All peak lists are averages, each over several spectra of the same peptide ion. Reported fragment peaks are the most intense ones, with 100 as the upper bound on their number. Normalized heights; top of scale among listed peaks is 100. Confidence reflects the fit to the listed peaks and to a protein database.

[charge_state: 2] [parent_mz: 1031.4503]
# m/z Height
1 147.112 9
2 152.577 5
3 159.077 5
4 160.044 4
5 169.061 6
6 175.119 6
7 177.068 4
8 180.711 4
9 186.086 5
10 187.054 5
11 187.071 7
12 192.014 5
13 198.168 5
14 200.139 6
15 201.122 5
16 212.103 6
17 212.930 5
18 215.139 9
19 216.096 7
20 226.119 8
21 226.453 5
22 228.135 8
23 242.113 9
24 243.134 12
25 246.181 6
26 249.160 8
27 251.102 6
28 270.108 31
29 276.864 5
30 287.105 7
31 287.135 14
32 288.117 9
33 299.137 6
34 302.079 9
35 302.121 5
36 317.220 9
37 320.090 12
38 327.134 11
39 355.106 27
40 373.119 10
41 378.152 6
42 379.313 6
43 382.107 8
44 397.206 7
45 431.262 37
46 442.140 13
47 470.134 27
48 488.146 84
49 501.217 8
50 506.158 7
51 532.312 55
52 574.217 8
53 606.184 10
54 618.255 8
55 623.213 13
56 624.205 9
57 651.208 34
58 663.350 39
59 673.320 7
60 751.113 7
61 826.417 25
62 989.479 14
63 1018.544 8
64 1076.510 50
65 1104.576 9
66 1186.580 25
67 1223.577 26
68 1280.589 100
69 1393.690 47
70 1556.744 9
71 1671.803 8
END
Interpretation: EGTCDYLGFSYYMTNAVK
How sure: 99%
Modifications: none; Calculated mass: 2060.8860 Da; Intensity explained: 68%; Source protein: 6-phospho-beta-glucosidase BglA (bglA, Q46829); Location: 306-323; Protein's organism: Escherichia coli; Order not shown by the fragments: E1-G2
Peaks accounted for: y1+ +K = 147.112 | y2+ +V = 246.181 | y3+ +A = 317.220 | y4+ +N = 431.262 | y5+ +T = 532.312 | y6+ +M = 663.350 | y7+ +Y = 826.417 | y8+ +Y = 989.479 | y9+ +S = 1076.510 | y10+ +F = 1223.577 | y11+ +G = 1280.589 | y12+ +L = 1393.690 | y13+ +Y = 1556.744 | y14+ +D = 1671.803 | b2+ +EG = 187.071 | b3+ +T = 288.117 | b5+ +CD = 506.158 | b2-H2O+ = 169.061 | b3-H2O+ = 270.108 | b4-H2O+ = 373.119 | b5-H2O+ = 488.146 | b6-H2O+ = 651.208 | a2+ = 159.077 | NA internal = 186.086 | TN internal = 216.096 | SY internal = 251.102 | TNA internal = 287.135 | YY-CO internal = 299.137 | TCD-H2O internal = 302.079 | TCD internal = 320.090 | YY internal = 327.134 | CDY internal = 382.107

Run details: Taxon: Escherichia coli. The data were collected using HCD fragmentation.